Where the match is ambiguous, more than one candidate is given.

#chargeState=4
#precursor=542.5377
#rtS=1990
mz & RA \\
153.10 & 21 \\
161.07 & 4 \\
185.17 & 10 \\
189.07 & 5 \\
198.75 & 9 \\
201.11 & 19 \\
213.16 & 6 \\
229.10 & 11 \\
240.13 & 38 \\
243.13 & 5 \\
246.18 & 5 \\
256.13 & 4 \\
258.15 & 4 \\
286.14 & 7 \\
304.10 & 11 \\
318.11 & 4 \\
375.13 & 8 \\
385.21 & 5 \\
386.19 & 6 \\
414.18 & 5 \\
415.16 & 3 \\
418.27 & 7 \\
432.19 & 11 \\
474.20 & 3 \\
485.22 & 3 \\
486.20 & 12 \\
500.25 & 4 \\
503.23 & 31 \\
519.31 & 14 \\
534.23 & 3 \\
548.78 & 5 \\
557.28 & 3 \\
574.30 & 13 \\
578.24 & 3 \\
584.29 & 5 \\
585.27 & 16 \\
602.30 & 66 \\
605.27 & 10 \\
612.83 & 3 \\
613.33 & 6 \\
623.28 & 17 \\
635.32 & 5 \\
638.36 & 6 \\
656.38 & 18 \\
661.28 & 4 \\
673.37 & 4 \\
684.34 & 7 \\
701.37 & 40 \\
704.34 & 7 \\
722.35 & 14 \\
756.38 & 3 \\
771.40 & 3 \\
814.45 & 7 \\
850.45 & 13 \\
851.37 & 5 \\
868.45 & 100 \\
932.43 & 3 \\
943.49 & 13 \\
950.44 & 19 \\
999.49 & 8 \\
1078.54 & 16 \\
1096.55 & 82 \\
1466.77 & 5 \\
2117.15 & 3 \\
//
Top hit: KGMDAVVIEKPMPDHTTAVK, firm, 99%
Mods: none; Chemical formula: C94H159N25O29S2; Monoisotopic mass: 2166.1177 Da; Protein match: Acetate kinase (ackA, A0A0B7H073)
What each peak is: 246.18 y2; 418.27 y4; 519.31 y5; 656.38 y6; 771.40 y7; 868.45 y8; 999.49 y9; 500.25 y9^2; 1096.55 y10; 548.78 y10^2; 612.83 y11^2; 1466.77 y13; 432.19 b4; 503.23 b5; 602.30 b6; 701.37 b7; 814.45 b8; 943.49 b9; 756.38 b14^2; 638.36 y6-H2O; 850.45 y8-H2O; 1078.54 y10-H2O; 414.18 b4-H2O; 415.16 b4-NH3; 485.22 b5-H2O; 486.20 b5-NH3; 584.29 b6-H2O; 585.27 b6-NH3; 684.34 b7-NH3; 574.30 a6; 673.37 a7; 161.07 int. GM-CO; 185.17 int. VI-CO; 189.07 int. GM; 201.11 int. PM-CO; 213.16 int. VI; 229.10 int. PM; 240.13 int. EK-H2O; 243.13 int. IE; 258.15 int. EK; 286.14 int. DAV; 304.10 int. GMD; 318.11 int. MDA; 375.13 int. GMDA; 385.21 int. DAVV; 578.24 int. PMPDH; 623.28 int. PDHTTA

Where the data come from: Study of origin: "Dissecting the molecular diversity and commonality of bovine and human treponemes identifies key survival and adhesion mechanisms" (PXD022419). Recorded for this sample: organism: Treponema phagedenis; material: cell pellet. enzyme=trypsin. Mass spectrometer used: Q Exactive.